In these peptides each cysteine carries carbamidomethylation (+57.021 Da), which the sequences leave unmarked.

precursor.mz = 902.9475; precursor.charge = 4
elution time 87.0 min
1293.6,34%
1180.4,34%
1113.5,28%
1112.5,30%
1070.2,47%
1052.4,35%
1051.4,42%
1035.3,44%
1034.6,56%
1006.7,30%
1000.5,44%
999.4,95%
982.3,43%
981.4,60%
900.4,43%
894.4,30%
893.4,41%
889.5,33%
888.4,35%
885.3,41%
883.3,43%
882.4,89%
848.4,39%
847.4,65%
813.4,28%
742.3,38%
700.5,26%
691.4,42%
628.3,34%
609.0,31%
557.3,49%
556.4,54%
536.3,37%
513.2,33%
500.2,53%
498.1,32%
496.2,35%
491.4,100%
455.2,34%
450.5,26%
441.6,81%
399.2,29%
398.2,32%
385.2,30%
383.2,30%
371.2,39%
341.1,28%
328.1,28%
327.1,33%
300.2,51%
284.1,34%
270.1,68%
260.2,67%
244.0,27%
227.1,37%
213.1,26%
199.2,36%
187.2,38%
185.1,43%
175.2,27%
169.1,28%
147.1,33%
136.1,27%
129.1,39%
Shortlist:
1. TPQAGTGEASVIADTAAGPETLNVEDHEPTLFELK	98%
Mods: none
Theoretical neutral mass: 3607.7530 Da
Bond coverage: 17 of 34
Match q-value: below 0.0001
From protein: Uncharacterized protein (SPN3US_0243, G5DEY6)
Protein's organism: Salmonella phage
Ion assignments: 129.1 is y1-H2O | 147.1 is y1 | 199.2 is b2 | 260.2 is y2 | 327.1 is b3 | 398.2 is b4 | 455.2 is b5 | 536.3 is y4 | 556.4 is b6 | 700.5 is b15^2+ | 742.3 is b8 | 813.4 is b9 | 847.4 is y7 | 900.4 is b10 | 999.4 is b11 | 1000.5 is b11 isotope | 1034.6 is y18^2+ | 1070.2 is y19^2+ | 1112.5 is b12

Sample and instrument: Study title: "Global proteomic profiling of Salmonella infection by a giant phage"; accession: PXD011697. This one is from Salmonella phage SPN3US. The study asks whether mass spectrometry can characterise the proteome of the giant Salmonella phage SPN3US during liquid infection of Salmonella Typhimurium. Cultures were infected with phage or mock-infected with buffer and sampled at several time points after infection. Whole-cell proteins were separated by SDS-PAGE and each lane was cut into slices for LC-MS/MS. Cells pelleted, boiled in SDS buffer, separated on 12% SDS-PAGE, each lane cut into six slices, reduced (TCEP), alkylated (iodoacetamide), trypsin digested in gel; HPLC-ESI-MS/MS on Orbitrap Fusion Lumos. Sample conditions: material: cells; medium: M9CA medium with glucose. enzyme=trypsin. The mass spectrometer was Orbitrap Fusion Lumos. Fragment tolerance: 0.5 m/z.